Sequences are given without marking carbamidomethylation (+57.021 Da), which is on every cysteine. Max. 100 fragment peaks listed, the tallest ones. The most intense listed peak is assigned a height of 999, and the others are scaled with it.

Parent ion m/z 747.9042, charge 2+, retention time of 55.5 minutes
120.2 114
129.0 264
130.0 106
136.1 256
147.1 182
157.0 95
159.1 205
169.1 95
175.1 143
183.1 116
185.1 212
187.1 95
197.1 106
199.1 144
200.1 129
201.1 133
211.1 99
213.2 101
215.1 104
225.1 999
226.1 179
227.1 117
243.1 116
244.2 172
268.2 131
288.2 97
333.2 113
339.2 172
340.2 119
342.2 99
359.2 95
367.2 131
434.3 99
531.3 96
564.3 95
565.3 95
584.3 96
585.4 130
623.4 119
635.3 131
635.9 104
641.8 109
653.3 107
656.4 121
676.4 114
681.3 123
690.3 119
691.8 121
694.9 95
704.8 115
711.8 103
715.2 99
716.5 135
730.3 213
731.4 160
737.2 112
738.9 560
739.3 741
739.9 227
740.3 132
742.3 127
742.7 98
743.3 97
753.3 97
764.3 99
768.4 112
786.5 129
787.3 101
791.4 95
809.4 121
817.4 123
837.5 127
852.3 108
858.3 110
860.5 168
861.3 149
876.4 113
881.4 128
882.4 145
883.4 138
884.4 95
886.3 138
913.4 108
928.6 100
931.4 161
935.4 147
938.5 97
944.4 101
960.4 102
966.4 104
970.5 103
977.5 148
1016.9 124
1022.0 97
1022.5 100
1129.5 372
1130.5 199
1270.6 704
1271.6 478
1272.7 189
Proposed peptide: HSPELAIALETWK
Certainty: secure, 99%
PTMs: none | Calculated mass: 1493.7878 Da | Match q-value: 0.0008 | Neutral mass: 1493.794 Da | Order taken from the database: H1-S2, P3-L5, I7-A8, L9-E10
Assignments:
y1: 147.1
immonium W: 159.1
a2: 197.1
b2: 225.1
y2: 333.2
y3: 434.3
b5: 564.3
b6: 635.3
y11²⁺: 635.9
y5: 676.4
b7-H2O or y6-NH3: 730.3
parent-H2O²⁺: 739.3
y7: 860.5
y8: 931.4
y11: 1270.6
y11 iso1: 1271.6

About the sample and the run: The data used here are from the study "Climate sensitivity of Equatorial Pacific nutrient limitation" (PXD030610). The sample: organism: marine plankton community; material: filtered near-surface seawater particles. Proteins were cut into peptides with trypsin. Analysis was carried out on Orbitrap Fusion. MS2 resolution: low (0.5 m/z tolerance).